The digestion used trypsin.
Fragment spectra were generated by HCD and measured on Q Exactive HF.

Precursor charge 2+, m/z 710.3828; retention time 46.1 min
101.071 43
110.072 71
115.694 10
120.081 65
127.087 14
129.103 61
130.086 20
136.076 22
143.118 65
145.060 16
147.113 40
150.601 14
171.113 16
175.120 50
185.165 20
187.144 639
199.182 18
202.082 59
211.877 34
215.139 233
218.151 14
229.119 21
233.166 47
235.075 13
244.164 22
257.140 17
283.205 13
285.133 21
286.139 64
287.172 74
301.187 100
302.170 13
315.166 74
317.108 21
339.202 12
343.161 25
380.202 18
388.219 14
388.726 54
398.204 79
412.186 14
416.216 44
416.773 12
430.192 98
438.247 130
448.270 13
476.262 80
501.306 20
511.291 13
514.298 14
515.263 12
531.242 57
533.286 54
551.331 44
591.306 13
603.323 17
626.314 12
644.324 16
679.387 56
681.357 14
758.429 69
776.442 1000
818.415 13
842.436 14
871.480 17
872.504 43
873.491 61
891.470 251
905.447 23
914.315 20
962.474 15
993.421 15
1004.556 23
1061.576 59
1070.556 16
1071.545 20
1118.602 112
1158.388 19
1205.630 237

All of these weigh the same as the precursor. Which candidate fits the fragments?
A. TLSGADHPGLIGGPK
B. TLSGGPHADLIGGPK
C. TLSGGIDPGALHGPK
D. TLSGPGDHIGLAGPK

Candidate C, TLSGGIDPGALHGPK. Matched b and y ions per candidate: 9 for A, 11 for B, 18 for C and 9 for D.

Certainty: 99%
Assigned peaks:
147.113  y1
244.164  y2
301.187  y3
438.247  y4
551.331  y5
679.387  y7
776.442  y8
388.726  y8++
891.470  y9
1004.556  y10
1061.576  y11
1118.602  y12
1205.630  y13
603.323  y13++
215.139  b2
302.170  b3
416.216  b5
644.324  b7
129.103  y1-H2O
130.086  y1-NH3
398.204  b5-H2O
511.291  b6-H2O
626.314  b7-H2O
187.144  a2
388.219  a5
143.118  int(GI-CO)
145.060  int(SG)
171.113  int(GI)
202.082  int(SGG)
229.119  int(ID)
286.139  int(GID)
315.166  int(LSGG)
339.202  int(PGAL)
343.161  int(GGID)
476.262  int(PGALH)
533.286  int(PGALHG)
110.072  imm. H